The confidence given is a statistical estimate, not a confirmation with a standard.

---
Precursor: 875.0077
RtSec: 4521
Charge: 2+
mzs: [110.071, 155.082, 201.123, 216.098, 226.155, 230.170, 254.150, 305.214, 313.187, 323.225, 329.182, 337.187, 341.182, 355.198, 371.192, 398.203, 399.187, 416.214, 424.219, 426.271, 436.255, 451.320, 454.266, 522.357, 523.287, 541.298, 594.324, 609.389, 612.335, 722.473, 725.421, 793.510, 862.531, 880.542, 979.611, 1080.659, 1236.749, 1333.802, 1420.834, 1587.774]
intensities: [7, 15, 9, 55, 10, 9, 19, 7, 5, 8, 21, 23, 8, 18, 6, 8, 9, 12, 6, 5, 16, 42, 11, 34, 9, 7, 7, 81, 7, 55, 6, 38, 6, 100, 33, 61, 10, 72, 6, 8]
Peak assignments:
451.320  y1
522.357  y2
609.389  y3
722.473  y4
793.510  y5
880.542  y6
979.611  y7
1080.659  y8
1236.749  y10
1333.802  y11
1420.834  y12
216.098  b2
329.182  b3
416.214  b4
862.531  y6-H2O
398.203  b4-H2O
399.187  b4-NH3
155.082  internal PG
201.123  internal LS
254.150  internal PGV
341.182  internal SPGV
355.198  internal LSPG
454.266  internal PGVTV
541.298  internal PGVTVS
305.214  cleaved tag
Rank 1: TNLSPGVTVSALSAK(+304.21)
Confidence: 0.99
Mods: a TMTpro tag on K15 | Chemical formula: C70[13C]7H134N18[15N]2O25 | Intensity explained: 85% | Bond coverage: 12 of 14 | From protein: Mitochondrial antiviral-signaling protein (Mavs, Q66HG9) | Residues: 235-249 | Species: Rattus norvegicus | Precursor neutral mass: 1748.001 Da

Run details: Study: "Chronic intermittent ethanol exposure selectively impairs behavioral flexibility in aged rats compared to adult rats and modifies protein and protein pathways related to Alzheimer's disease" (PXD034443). The sample under study is from Rattus norvegicus. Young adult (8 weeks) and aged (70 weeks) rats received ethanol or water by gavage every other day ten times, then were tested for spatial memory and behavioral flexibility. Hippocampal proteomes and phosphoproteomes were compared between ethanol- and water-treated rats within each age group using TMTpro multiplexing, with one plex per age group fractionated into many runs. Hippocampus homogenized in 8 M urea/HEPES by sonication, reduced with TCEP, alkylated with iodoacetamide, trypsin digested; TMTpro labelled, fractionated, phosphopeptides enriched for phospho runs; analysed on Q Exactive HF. The sample: material: hippocampus; time: young adult (8 weeks old at start); tmt mix: ethanol gavage and water gavage rats; fraction: 3. Peptides were generated by digestion with trypsin. Acquisition instrument: Q Exactive HF.